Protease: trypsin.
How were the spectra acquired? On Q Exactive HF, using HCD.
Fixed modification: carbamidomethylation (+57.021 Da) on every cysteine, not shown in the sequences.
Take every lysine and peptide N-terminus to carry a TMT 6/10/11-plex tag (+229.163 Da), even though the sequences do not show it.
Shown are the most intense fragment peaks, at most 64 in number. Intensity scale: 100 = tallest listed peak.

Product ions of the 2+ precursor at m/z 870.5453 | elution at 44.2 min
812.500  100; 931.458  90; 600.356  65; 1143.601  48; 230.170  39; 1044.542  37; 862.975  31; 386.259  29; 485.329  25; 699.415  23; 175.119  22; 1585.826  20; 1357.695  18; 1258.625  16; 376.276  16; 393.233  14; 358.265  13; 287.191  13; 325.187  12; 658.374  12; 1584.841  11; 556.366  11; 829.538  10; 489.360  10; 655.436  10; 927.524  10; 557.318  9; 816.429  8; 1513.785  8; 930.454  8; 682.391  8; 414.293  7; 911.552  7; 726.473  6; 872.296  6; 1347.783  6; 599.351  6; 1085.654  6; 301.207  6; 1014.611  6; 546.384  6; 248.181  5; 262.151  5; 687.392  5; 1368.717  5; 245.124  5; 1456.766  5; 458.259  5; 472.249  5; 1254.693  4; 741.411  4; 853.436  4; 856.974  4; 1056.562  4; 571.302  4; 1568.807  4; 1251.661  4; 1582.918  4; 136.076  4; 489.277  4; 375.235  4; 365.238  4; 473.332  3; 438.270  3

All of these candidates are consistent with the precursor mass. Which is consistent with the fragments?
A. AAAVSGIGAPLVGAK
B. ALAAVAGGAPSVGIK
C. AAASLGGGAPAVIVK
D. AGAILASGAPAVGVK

Answer: B
Per candidate, the matched b and y ions number 3 for A, 13 for B, 2 for C and 6 for D.

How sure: 99%
Matched peaks: y1 = 376.276 | y2 = 489.360 | y3 = 546.384 | y6 = 829.538 | y9 = 1014.611 | y10 = 1085.654 | b1 = 301.207 | b2 = 414.293 | b3 = 485.329 | b4 = 556.366 | b5 = 655.436 | b6 = 726.473 | b9 = 911.552 | y1-H2O = 358.265 | y6-NH3 = 812.500 | cleaved tag = 230.170